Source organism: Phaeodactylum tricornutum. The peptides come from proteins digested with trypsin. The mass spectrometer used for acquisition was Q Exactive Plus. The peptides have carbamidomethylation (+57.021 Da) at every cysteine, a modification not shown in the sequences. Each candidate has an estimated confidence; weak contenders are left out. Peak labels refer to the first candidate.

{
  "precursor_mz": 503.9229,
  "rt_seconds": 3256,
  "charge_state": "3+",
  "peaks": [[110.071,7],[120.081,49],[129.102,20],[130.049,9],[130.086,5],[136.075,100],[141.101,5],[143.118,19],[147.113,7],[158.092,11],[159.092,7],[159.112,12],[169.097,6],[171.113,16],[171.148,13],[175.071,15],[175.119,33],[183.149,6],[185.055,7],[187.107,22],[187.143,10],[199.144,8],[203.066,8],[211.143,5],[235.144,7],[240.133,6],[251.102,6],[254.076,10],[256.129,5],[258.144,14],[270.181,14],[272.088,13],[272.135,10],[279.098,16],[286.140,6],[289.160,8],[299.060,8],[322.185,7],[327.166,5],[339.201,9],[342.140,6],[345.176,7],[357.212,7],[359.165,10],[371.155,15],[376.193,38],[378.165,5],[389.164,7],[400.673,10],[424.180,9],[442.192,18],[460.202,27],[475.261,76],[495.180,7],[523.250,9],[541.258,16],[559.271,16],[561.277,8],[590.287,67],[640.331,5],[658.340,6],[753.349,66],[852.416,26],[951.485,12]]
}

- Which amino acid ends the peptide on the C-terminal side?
  Arginine, symbol R.

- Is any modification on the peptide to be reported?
  The answer is no.

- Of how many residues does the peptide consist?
  Length: 14 residues.

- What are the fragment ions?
  175.119 (y1), 289.160 (y2), 376.193 (y3), 475.261 (y4), 590.287 (y5), 753.349 (y6), 852.416 (y7), 951.485 (y8), 203.066 (b2), 389.164 (b4), 460.202 (b5), 559.271 (b6), 658.340 (b7), 158.092 (y1-NH3), 272.135 (y2-NH3), 359.165 (y3-NH3), 185.055 (b2-H2O), 272.088 (b3-H2O), 371.155 (b4-H2O), 442.192 (b5-H2O), 541.258 (b6-H2O), 640.331 (b7-H2O), 175.071 (a2), 143.118 (internal VA-CO), 159.112 (internal SV-CO), 169.097 (internal SV-H2O), 171.113 (internal VA), 171.148 (internal VV-CO), 187.107 (internal SV), 199.144 (internal VV), 240.133 (internal SVA-H2O), 251.102 (internal YD-CO), 258.144 (internal SVA), 270.181 (internal VAV), 279.098 (internal YD), 345.176 (internal SSVA), 357.212 (internal SVAV), 378.165 (internal VYD), 136.075 (immonium Y)

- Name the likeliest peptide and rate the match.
  DSSVAVVVYDVSNR
How sure: 0.99

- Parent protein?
  Uncharacterized protein (PTTT1_LOCUS41181, A0A8J9SFN4), residues 105 to 118.

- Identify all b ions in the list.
  b2, b4, b5, b6 and b7.

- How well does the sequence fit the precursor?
  The calculated value is m/z 503.9230, and the resulting error is -0.1 ppm.

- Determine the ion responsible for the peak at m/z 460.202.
  m/z 460.202 represents b5, namely the first 5 residues (DSSVA), charge 1+.